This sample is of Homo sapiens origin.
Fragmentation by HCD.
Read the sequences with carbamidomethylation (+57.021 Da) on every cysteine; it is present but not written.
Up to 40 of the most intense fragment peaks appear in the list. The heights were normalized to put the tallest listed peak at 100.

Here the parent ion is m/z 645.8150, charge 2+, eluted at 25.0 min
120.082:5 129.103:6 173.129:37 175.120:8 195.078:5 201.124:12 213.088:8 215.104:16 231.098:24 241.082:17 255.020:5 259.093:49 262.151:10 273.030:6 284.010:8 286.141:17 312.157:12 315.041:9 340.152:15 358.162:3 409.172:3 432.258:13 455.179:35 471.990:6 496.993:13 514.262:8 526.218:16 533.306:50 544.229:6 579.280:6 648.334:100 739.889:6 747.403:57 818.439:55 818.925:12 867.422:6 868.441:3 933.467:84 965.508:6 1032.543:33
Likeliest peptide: EEVDAVDTGISR (high)
Modified residues: none; Elemental formula: C52H87N15O23; Share of listed intensity explained: 83%; Backbone bonds with an ion: 9 of 11; Organism: Homo sapiens; Neutral mass: 1289.615 Da; Order not fixed by the main ion series: G9-I10
Assignments:
* 175.120 = y1 +R
* 262.151 = y2 +S
* 432.258 = y4 +GI
* 533.306 = y5 +T
* 648.334 = y6 +D
* 747.403 = y7 +V
* 818.439 = y8 +A
* 933.467 = y9 +D
* 1032.543 = y10 +V
* 259.093 = b2 +EE
* 358.162 = b3 +V
* 544.229 = b5 +DA
* 241.082 = b2-H2O
* 340.152 = b3-H2O
* 455.179 = b4-H2O
* 526.218 = b5-H2O
* 231.098 = a2
* 173.129 = int(IS-CO)
* 201.124 = int(IS)
* 215.104 = int(VD)
* 286.141 = int(VDA)